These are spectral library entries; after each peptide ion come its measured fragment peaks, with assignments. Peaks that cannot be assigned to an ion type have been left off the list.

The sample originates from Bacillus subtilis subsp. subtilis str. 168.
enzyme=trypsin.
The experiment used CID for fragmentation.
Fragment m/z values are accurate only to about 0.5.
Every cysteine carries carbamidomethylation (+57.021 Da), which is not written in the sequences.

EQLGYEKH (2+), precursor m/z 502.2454
240.1	27	b2-H2O+
395.1	24	y3-H2O+
493.4	999	precursor-H2O++
633.3	41	y5+
702.3	25	b6-H2O+
746.4	52	y6+
747.5	14	y6+ 13C
Probability correct: 0.99

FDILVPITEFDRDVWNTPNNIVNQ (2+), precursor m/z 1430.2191
588.4	324	b5+
798.4	773	y7+
899.6	455	b8+ or y8+
995.6	162	y9-H2O+
1013.6	230	y9+
1014.4	158	y9+ 13C
1137.0	630	y19++ or b19++
1199.7	396	y10+
1395.8	251	y12-H2O+
1413.6	553	y12+
1552.9	193	y13-NH3+
1562.0	214	b13+
1570.0	138	y13+
1661.0	999	b14+
1661.9	983	b14+ 13C
1847.1	598	b15+
1848.2	802	b15+ 13C
1961.2	317	b16+ or y16+
Probability correct: 0.99

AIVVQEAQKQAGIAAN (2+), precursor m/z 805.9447
275.1	87	y3+
445.3	110	y5+
511.4	89	b5+
548.4	100	b10++
612.4	903	a6+ or b12++
622.4	231	b6-H2O+
640.4	397	b6+
641.4	67	b6+ 13C
644.2	96	y7+
668.9	856	b13++
683.4	229	a7+
704.4	999	b14++
711.5	89	b7+
740.0	502	b15++
772.5	73	y8+
839.6	75	b8+
967.7	68	b9+
1095.6	148	b10+
1166.7	318	b11+
1223.8	149	b12+
1336.8	676	b13+
1337.9	157	b13+ 13C
Probability correct: 0.99